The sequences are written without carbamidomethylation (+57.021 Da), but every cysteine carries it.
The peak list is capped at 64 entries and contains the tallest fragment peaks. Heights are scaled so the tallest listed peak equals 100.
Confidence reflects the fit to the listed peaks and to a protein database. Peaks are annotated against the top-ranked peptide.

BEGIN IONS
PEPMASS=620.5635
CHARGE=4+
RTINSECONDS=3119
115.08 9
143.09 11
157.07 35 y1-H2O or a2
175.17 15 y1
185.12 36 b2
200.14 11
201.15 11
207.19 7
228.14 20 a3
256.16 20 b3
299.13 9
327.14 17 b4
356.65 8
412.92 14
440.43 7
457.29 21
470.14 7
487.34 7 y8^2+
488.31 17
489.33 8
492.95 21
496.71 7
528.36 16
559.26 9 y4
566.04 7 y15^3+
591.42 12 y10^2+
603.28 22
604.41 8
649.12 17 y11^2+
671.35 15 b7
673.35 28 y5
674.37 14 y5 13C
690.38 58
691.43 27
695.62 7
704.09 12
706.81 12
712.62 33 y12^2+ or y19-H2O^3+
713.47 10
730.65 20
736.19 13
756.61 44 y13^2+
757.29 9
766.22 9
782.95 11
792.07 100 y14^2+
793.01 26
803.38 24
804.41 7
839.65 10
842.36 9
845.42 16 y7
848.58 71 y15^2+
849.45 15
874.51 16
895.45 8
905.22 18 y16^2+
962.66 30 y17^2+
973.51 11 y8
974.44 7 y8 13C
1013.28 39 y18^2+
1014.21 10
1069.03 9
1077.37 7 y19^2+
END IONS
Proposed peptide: IAAAQTDIIASQDAHKGDNPWTR
Reliability: almost certain, 99%
Mass error: -0.1 ppm; Bond coverage: 16 of 22; Precursor neutral mass: 2478.225 Da

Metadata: Organisms in this study: Rhizobium sp. Leaf68 and Sphingomonas sp. Leaf257. Enzymatic digestion was performed using trypsin. Spectra were acquired by HCD fragmentation; the instrument was Orbitrap Fusion. Fragment m/z values are accurate only to about 0.5.